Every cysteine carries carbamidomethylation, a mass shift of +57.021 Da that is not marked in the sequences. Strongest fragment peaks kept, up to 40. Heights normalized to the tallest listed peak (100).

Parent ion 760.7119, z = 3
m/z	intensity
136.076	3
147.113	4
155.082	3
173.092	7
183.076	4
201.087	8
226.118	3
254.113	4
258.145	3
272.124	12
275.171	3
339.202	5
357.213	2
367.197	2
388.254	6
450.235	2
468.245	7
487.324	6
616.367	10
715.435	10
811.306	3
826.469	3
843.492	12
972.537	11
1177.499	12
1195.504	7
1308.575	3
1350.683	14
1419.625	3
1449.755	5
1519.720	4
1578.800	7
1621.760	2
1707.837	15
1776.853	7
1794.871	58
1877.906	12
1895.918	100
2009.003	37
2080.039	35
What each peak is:
- y1, 147.113
- y2, 275.171
- y3, 388.254
- y4, 487.324
- y5, 616.367
- y6, 715.435
- y7, 843.492
- y8, 972.537
- y12, 1350.683
- y13, 1449.755
- y14, 1578.800
- y15, 1707.837
- y16, 1794.871
- y17, 1895.918
- y18, 2009.003
- y19, 2080.039
- b2, 201.087
- b3, 272.124
- b12, 1195.504
- y2-NH3, 258.145
- y7-NH3, 826.469
- y16-H2O, 1776.853
- y17-H2O, 1877.906
- b2-H2O, 183.076
- b3-H2O, 254.113
- b4-H2O, 367.197
- b5-H2O, 468.245
- b12-H2O, 1177.499
- b14-H2O, 1419.625
- a2, 173.092
- internal AALT, 357.213
Putative peptide: EAALTSEEVGADLEQVEVLQK + a sodium ion in place of a proton (+21.982 Da) (site open) (confidence 90%)
From protein: Spectrin alpha chain, non-erythrocytic 1 (SPTAN1, Q13813); Residues: 1111-1131; Taxon: Homo sapiens

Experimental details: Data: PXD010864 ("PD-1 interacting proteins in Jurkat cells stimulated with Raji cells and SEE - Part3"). The sample material stems from Homo sapiens. The sample: strain: Jurkat T cells with Raji B cells; material: cell lysate; extract: Strep-Tactin affinity purification of PD-1 complexes. Digest: trypsin. What were the spectra measured on? Orbitrap Fusion Lumos. The peak lists were processed by MaxQuant, which moves fragments of known charge to their 1+ m/z.